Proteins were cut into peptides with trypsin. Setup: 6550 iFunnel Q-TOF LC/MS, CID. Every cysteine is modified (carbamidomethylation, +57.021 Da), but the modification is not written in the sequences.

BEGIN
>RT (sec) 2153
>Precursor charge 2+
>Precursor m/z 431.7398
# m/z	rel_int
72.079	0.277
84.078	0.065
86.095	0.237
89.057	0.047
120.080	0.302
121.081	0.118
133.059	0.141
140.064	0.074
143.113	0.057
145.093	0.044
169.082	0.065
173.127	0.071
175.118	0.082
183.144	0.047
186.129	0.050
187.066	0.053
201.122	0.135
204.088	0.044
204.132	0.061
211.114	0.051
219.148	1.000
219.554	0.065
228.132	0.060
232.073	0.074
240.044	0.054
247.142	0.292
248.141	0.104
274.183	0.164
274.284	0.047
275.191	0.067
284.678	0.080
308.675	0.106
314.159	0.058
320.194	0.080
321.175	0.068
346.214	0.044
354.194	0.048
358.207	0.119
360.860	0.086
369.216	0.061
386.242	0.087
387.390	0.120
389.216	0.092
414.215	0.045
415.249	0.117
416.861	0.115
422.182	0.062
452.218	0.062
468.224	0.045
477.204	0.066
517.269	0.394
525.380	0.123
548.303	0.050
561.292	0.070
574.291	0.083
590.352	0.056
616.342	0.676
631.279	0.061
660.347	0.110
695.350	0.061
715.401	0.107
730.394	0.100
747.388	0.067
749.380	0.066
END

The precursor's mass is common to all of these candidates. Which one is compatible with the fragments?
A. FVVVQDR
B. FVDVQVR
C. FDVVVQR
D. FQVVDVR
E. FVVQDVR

Choose E, FVVQDVR. Ion matches (b and y): 8 for A, 7 for B, 3 for C, 5 for D and 10 for E.

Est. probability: 90%
Annotated peaks: Imm-V (72.079), Imm-F (120.080), y1 (175.118), a2 (219.148), internal-VQ (228.132), b2 (247.142), y2 (274.183), y5 2+ (308.675), b3 (346.214), y6 2+ (358.207), y3 (389.216), y4 (517.269), y5 (616.342), y6 (715.401)